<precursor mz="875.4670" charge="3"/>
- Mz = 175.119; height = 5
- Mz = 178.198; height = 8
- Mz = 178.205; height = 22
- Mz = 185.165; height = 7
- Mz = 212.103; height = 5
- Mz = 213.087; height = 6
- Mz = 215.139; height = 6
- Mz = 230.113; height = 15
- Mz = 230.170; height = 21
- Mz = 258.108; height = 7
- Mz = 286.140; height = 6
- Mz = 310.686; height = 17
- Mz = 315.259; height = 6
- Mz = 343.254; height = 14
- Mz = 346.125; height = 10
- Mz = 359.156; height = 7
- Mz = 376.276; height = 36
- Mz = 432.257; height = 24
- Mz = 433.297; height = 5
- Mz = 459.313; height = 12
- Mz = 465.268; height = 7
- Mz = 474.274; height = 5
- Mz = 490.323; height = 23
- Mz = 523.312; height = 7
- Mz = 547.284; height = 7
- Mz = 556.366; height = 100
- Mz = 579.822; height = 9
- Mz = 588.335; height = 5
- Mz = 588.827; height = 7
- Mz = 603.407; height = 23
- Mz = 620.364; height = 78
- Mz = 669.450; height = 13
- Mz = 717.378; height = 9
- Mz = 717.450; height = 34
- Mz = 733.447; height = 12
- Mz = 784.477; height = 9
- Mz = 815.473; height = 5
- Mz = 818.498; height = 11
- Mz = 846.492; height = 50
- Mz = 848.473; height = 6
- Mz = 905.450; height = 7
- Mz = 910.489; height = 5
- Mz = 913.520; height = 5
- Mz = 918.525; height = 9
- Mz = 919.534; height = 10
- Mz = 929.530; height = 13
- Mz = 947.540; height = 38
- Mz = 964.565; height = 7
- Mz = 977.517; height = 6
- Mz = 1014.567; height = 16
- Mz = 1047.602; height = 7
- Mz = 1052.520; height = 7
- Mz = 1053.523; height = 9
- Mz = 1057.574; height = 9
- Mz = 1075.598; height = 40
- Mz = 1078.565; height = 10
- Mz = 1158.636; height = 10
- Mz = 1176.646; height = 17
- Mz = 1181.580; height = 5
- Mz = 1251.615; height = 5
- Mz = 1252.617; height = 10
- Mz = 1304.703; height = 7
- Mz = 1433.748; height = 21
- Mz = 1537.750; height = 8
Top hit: [+229.1629]-LFLNETQTQEITEDIPM[+15.9949]K[+229.1629] (confidence 99%)
Theoretical neutral mass: 2623.3821 Da; Precursor mass error: -1.1 ppm; Cleavages seen: 17 of 17; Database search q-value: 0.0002; Source protein: Isoleucine--tRNA ligase, cytoplasmic (Iars1, Q8BU30); Taxon: Mus musculus; Precursor neutral mass: 2623.379 Da
Annotated peaks: [(376.28, "y1"), (523.31, "y2"), (620.36, "y3"), (310.69, "y3++"), (733.45, "y4"), (848.47, "y5"), (977.52, "y6"), (1078.57, "y7"), (343.25, "b1"), (490.32, "b2"), (603.41, "b3"), (717.45, "b4"), (846.49, "b5"), (947.54, "b6"), (1075.60, "b7"), (1176.65, "b8"), (1304.70, "b9"), (1433.75, "b10"), (459.31, "y2-CH4SO"), (556.37, "y3-CH4SO"), (669.45, "y4-CH4SO"), (784.48, "y5-CH4SO"), (913.52, "y6-CH4SO"), (1014.57, "y7-CH4SO"), (929.53, "b6-H2O"), (1158.64, "b8-H2O"), (315.26, "a1"), (818.50, "a5"), (1047.60, "a7"), (212.10, "internal TQ-H2O"), (215.14, "internal IT"), (230.11, "internal TQ"), (258.11, "internal QE"), (346.13, "internal TED"), (359.16, "internal ETQ"), (230.17, "whole tag")]

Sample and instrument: Organism of origin: Mus musculus. Sample details: run type: fraction series; material: liver; genotype: Hlcs floxed; time: 24 h fasted; tmt mix: eGFP-injected control and iCre-injected Hlcs liver knockout; fraction: 5. Protease for the digest: trypsin. Spectra were recorded on Orbitrap Fusion Lumos using HCD fragmentation.